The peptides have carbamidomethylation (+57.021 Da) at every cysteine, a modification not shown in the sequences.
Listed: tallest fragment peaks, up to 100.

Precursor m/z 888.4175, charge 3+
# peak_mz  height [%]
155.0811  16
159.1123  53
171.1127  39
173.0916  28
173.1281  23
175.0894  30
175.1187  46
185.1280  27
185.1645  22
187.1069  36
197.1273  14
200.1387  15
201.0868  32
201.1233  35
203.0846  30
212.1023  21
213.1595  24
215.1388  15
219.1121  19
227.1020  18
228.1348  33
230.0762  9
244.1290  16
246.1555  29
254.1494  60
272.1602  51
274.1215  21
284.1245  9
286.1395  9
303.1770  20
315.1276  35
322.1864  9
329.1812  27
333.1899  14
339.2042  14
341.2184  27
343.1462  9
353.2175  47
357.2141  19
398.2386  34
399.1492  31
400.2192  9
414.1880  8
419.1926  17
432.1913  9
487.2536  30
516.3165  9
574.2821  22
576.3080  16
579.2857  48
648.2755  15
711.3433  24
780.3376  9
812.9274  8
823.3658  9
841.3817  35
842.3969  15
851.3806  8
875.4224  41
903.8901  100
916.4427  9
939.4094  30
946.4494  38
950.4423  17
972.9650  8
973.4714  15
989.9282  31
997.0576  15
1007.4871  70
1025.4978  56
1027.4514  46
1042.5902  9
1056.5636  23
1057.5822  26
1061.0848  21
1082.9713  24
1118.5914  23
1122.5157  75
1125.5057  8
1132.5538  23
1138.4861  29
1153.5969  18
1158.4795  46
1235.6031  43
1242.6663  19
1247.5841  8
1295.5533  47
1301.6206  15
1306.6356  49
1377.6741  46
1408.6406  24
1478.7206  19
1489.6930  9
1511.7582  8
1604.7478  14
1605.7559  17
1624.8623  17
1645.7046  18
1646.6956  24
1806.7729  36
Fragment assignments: {"y1": 175.1187, "y2": 246.1555, "y5": 579.2857, "y7": 841.3817, "y9": 1027.4514, "y10": 1158.4795, "y11": 1295.5533, "y11(2+)": 648.2755, "y12": 1408.6406, "y16": 1806.7729, "y16(2+)": 903.8901, "y17(2+)": 939.4094, "y18(2+)": 989.9282, "y19(2+)": 1082.9713, "b2": 171.1127, "b3": 272.1602, "y7-H2O": 823.3658, "y20-NH3(2+)": 1138.4861, "b3-H2O": 254.1494, "b4-H2O": 353.2175, "PEG internal": 284.1245, "GDI internal": 286.1395, "TVQ internal": 329.1812, "PEGD internal": 399.1492}
Putative peptide: AVTVQWTAPEGDIHMADFDGFEAR
Estimated confidence: probable, 90%
Alternative assignments: none found
Modifications: none
Cleavages seen: 14 of 23
Residues the ladder does not order: A1-V2, V4-Q5, P9-D12, A16-D17, F18-D19, G20-E22
Probably mixed in: SVLGLDSMLVGYANDDDAIHSPNEK, 3+, precursor 887.42. Ions: b2 187.1069, b4 357.2141, y4 487.2536, y5 574.2821, y6 711.3433, y15 1645.7046

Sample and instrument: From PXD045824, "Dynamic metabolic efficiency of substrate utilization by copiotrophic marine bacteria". Species in the dataset: Alteromonas macleodii and Ruegeria pomeroyi DSS-3. Experimental condition: strain: DSS-3; material: cells; medium: acetate. The proteins were cleaved with trypsin. Measurements were performed with Orbitrap Fusion as the instrument.